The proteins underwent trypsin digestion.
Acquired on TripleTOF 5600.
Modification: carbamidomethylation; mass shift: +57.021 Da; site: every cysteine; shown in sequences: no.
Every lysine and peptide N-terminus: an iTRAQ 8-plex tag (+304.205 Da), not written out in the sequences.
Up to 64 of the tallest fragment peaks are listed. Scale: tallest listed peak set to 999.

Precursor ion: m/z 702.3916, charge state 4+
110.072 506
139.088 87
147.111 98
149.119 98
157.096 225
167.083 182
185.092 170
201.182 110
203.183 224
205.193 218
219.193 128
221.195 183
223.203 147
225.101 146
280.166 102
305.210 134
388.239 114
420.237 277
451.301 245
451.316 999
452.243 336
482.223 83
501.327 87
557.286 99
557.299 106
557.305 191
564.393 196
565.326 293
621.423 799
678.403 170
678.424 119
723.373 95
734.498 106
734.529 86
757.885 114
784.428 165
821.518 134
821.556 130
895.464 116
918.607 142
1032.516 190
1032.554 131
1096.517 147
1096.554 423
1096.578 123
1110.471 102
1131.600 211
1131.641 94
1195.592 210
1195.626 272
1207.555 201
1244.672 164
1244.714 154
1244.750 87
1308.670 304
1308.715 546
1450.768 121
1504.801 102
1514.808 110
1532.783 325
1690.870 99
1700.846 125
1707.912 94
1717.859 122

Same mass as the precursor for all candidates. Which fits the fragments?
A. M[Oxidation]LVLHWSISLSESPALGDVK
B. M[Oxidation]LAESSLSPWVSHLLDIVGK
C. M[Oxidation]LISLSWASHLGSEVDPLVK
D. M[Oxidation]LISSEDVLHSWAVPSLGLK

D, sequence M[Oxidation]LISSEDVLHSWAVPSLGLK. Tally of matched b and y ions: 3 for A, 3 for B, 4 for C and 15 for D.

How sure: 0.99
Ion assignments: imm H 110.072 | int. PS-CO 157.096 | int. PS-H2O 167.083 | int. PS 185.092 | tag ion 305.210 | y1 451.316 | b1 452.243 | y2 564.393 | b2 565.326 | y3 621.423 | b3 678.424 | b10^2+ 723.373 | y4 734.498 | b11-H2O^2+ 757.885 | y5 821.556 | b13^2+ 895.464 | y6 918.607 | b7-CH4SO 1032.554 | b7 1096.554 | b8 1195.626 | b9 1308.715 | a11 1504.801 | b11-H2O 1514.808 | b11 1532.783 | b12-H2O 1700.846